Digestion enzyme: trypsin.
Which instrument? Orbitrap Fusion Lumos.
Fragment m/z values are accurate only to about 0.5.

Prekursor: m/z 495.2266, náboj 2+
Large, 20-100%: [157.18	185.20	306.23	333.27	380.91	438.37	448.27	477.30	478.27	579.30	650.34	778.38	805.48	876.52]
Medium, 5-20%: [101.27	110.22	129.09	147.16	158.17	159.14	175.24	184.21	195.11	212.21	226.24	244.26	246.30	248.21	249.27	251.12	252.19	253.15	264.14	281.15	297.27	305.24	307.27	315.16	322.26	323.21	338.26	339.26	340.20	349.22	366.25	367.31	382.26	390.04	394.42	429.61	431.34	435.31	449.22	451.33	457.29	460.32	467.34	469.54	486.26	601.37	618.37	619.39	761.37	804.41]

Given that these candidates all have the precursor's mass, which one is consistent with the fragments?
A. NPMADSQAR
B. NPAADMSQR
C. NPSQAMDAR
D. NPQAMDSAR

NPQAMDSAR, labeled D. Ion matches (b and y): 6 for A, 6 for B, 6 for C and 11 for D.

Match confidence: confident, 99%
Identified fragments: 650.34: y6+ | 438.37: y8++ | 579.30: y5+ | 448.27: y4+ | 333.27: y3+ | 778.38: y7+ | 157.18: y1-H2O+ | 380.91: y7-H2O++ | 761.37: y7-NH3+ | 486.26: precursor-H2O++ | 323.21: b3-NH3+ | 340.20: b3+ | 195.11: b2-NH3+ | 175.24: y1+ | 184.21: a2+ | 212.21: b2+ | 246.30: y2+ | 322.26: b3-H2O+ | 315.16: y3-H2O+ | 449.22: y4+ iso1